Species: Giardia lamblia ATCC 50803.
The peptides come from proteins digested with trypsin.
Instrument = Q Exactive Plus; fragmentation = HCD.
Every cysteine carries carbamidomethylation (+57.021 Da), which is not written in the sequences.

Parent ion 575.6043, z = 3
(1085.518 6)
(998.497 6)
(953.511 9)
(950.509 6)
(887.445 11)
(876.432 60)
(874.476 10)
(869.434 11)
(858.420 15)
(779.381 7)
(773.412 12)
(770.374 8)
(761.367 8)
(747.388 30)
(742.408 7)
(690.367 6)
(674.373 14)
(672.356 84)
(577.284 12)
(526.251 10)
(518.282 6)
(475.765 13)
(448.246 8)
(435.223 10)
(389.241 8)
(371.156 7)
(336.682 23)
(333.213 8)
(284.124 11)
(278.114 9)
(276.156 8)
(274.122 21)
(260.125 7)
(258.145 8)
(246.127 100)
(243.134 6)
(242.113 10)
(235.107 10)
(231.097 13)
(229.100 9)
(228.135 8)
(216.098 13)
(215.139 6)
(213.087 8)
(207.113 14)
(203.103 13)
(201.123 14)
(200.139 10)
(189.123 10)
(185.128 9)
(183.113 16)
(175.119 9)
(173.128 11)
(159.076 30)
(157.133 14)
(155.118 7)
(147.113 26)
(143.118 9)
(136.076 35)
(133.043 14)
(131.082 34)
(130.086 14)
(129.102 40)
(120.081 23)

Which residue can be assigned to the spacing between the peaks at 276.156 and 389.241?
The residue matching the gap of 113.085 is leucine or isoleucine (L/I), residue mass 113.084.

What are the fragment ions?
Imm-F at 120.081, y1-18 at 129.102, y1-17 at 130.086, a2 at 131.082, y1 at 147.113, b2 at 159.076, internal-SGA at 216.098, b3-18 at 242.113, y2-18 at 258.145, b3 at 260.125, y2 at 276.156, internal-PGE at 284.124, y6^2 at 336.682, b4-18 at 371.156, y3 at 389.241, y8-18^2 at 435.223, y4 at 518.282, internal-PGEIE at 526.251, y6 at 672.356, y8-18 at 869.434, y8 at 887.445, y11-17 at 1085.518

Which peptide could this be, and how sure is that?
1. SATESFSGANTPGEIEK (high, 99%)

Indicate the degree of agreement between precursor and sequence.
That is an error of +0.6 ppm, since the calculated m/z is 575.6040.

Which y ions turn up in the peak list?
y1, y2, y3, y4, y6 and y8.

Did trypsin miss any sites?
Zero.